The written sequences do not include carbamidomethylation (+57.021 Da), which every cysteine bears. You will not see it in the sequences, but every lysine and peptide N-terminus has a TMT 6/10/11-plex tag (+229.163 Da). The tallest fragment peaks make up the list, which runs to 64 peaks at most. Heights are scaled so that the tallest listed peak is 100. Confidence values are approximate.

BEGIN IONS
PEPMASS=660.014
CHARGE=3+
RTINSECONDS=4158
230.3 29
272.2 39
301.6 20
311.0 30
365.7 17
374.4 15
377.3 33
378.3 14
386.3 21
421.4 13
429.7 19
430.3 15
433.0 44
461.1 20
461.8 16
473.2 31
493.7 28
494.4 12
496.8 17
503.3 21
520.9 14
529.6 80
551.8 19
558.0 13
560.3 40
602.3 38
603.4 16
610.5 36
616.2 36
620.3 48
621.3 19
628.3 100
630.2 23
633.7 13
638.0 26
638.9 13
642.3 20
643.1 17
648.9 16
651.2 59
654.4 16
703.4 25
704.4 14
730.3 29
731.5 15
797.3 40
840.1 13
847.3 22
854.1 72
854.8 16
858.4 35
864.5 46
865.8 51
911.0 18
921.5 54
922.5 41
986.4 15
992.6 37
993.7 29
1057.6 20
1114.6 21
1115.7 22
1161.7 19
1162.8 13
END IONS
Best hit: FPQQQQAGPFPHNPR, confident, 99%
Mods: only the fixed ones
Calculated monoisotopic mass: 1977.0172 Da
Explained intensity: 48%
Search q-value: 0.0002
Species: Paratrimastix pyriformis
Neutral mass: 1977.020 Da
Order not shown by the fragments: P2-Q4, P9-F10, P11-H12, P14-R15
Annotation: 272.2 (y2), 311.0 (y5(2+)), 374.4 (y10(3+)), 377.3 (b1), 386.3 (y3), 433.0 (y7(2+)), 496.8 (y9(2+)), 529.6 (b7(2+)), 558.0 (b8(2+)), 602.3 (b3 or y5-H2O), 620.3 (y5), 621.3 (y5+i), 654.4 (parent-H2O(3+)), 730.3 (b4), 731.5 (b4+i), 797.3 (b12(2+)), 854.1 (b13(2+)), 858.4 (b5), 864.5 (y7), 921.5 (y8), 922.5 (y8+i), 986.4 (b6), 992.6 (y9), 993.7 (y9+i), 1057.6 (b7), 1114.6 (b8)

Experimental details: Taxon: Paratrimastix pyriformis. Conditions of this sample: material: cells; tmt channels: differential centrifugation subcellular fractions (LOPIT). Proteolysis was carried out with trypsin. Measured on Orbitrap Fusion (CID). Expect fragment mass errors of up to 0.5 m/z.